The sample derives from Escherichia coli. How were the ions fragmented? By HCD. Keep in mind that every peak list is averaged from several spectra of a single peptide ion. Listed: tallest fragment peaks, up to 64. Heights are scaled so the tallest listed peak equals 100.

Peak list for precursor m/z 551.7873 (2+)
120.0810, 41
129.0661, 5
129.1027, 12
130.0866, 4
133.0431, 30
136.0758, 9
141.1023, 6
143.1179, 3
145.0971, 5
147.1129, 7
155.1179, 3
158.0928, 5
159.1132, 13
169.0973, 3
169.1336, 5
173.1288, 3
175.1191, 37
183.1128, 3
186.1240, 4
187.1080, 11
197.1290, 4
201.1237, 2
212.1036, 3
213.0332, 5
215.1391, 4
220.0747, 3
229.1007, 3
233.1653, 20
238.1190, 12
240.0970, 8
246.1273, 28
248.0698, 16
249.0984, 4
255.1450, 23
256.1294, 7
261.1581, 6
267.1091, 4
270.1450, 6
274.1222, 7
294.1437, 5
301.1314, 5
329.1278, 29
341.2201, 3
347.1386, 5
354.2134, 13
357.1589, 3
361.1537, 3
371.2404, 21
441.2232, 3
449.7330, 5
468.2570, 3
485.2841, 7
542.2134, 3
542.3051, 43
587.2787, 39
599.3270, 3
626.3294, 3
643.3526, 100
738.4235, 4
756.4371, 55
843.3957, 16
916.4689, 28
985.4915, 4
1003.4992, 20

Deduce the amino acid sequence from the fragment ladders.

Precursor: m/z 551.7873; charge: 2+; neutral mass: 1101.560 Da.

y ladder from the C-terminus, baseline water + proton = 19.018:
y1 175.1191: +156.1013 = R
y3 371.2404: +196.1213 = a gap consistent with P + V
y4 485.2841: +114.0437 = N
y5 542.3051: +57.0210 = G
y6 643.3526: +101.0475 = T
y7 756.4371: +113.0845 = L/I
y? 916.4689: +160.0318 = a gap consistent with C + G
y? 1003.4992: +87.0303 = S
Step from the final y ion to the whole peptide (MH+): 99.07 = V

From a start of one proton (1.007), the b ions read from the N-terminal end:
b2 187.1080: +186.1007 = a gap consistent with S + V
b? 347.1386: +160.0306 = a gap consistent with C + G

Together the steps give VS{160.0306}LTGN{196.1213}R, with each open stretch written as its mass. Mass does not tell L from I, so L stands for either.

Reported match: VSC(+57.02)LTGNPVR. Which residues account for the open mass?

The gap of 160.0306 is C(+57.02), calculated 160.031.
The gap of 196.1213 is PV, calculated 196.121.
The whole peptide comes to 1101.560 Da, against 1101.560 measured.

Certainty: 99%
Fragment ions:
| m/z | ion |
|---|---|
| 133.0431 | C(cam) immonium |
| 158.0928 | y(1)-17 |
| 159.1132 | a(2) |
| 169.0973 | b(2)-18 |
| 169.1336 | PV-28 internal |
| 175.1191 | y(1) |
| 187.1080 | b(2) |
| 197.1290 | PV internal |
| 212.1036 | NP internal |
| 215.1391 | LT internal |
| 220.0747 | SC(+57.02)-28 internal |
| 246.1273 | C(+57.02)L-28 internal |
| 248.0698 | SC(+57.02) internal |
| 274.1222 | C(+57.02)L internal |
| 329.1278 | b(3)-18 |
| 347.1386 | b(3) |
| 354.2134 | y(3)-17 |
| 361.1537 | SC(+57.02)L internal |
| 371.2404 | y(3) |
| 449.7330 | y(8)-18^2 |
| 468.2570 | y(4)-17 |
| 485.2841 | y(4) |
| 542.3051 | y(5) |
| 626.3294 | y(6)-17 |
| 643.3526 | y(6) |
| 738.4235 | y(7)-18 |
| 756.4371 | y(7) |
| 916.4689 | y(8) |
| 985.4915 | y(9)-18 |
| 1003.4992 | y(9) |